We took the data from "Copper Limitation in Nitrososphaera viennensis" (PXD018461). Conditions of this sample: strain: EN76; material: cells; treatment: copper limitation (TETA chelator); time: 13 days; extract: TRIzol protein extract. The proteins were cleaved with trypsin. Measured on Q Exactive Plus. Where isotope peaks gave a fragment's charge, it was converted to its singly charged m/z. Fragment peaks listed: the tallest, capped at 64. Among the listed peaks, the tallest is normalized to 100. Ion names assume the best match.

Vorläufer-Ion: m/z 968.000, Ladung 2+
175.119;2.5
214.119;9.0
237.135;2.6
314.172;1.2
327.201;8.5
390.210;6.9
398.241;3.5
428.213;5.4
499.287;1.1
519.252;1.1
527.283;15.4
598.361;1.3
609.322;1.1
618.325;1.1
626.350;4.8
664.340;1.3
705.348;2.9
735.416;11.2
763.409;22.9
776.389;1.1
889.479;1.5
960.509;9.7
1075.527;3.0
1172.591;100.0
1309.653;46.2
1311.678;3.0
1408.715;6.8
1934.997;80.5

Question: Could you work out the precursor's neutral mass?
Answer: Computed: 1933.985 Da. Method: (m/z − 1.00728) × 2.

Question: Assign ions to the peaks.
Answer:
| m/z | ion |
|---|---|
| 175.119 | y(1) |
| 390.210 | y(3) |
| 519.252 | y(4) |
| 618.325 | y(5) |
| 705.348 | y(6) |
| 776.389 | y(7) |
| 889.479 | y(8) |
| 960.509 | y(9) |
| 1075.527 | y(10) |
| 1172.591 | y(11) |
| 1309.653 | y(12) |
| 1408.715 | y(13) |
| 214.119 | b(2) |
| 327.201 | b(3) |
| 398.241 | b(4) |
| 527.283 | b(5) |
| 626.350 | b(6) |
| 763.409 | b(7) |
| 609.322 | b(6)-NH3 |
| 499.287 | a(5) |
| 735.416 | a(7) |
| 1934.997 | precursor |
| 237.135 | int(VH) |
| 314.172 | int(LAE) |
| 428.213 | int(NLAE) |

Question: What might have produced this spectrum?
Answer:
1) VNLAEVHPDAIASVESQR | near certain, 99%

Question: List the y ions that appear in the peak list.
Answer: y1, y3, y4, y5, y6, y7, y8, y9, y10, y11, y12 and y13.

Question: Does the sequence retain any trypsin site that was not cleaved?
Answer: Count: 0.

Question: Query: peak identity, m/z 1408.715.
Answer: m/z 1408.715 is due to y(13), that is, the last 13 residues (VHPDAIASVESQR), charge 1+.